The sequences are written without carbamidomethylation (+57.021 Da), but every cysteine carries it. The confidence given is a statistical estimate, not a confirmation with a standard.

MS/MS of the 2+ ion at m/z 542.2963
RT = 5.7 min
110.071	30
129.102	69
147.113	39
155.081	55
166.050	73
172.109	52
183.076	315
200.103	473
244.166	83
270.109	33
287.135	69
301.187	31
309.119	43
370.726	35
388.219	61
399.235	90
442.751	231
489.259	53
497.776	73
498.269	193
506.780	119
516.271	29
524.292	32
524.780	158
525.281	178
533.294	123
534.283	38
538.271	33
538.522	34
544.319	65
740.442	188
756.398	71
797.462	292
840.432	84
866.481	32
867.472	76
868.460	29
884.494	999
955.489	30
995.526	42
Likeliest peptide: AQSGPVRSGPK (confidence 0.90)
PTMs: none
Chemical formula: C45H78N16O15
Mass error: -4.8 ppm
Measured neutral mass: 1082.578 Da
Stretches of unproven order: P5-V6
Fragment assignments:
129.102  y1-H2O
147.113  y1
155.081  int. GP
172.109  a2
183.076  b2-NH3
200.103  b2
244.166  y2
270.109  b3-NH3
287.135  b3
301.187  y3
370.726  y7++
388.219  y4
399.235  y8++
442.751  y9++
497.776  y10-H2O++
498.269  y10-NH3++
506.780  y10++
533.294  precursor-H2O++
544.319  y5
740.442  y7
797.462  y8
840.432  b9
866.481  y9-H2O
867.472  y9-NH3
884.494  y9
995.526  y10-NH3

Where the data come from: Sample organism: Homo sapiens. Digestion enzyme: trypsin. Fragmentation = HCD.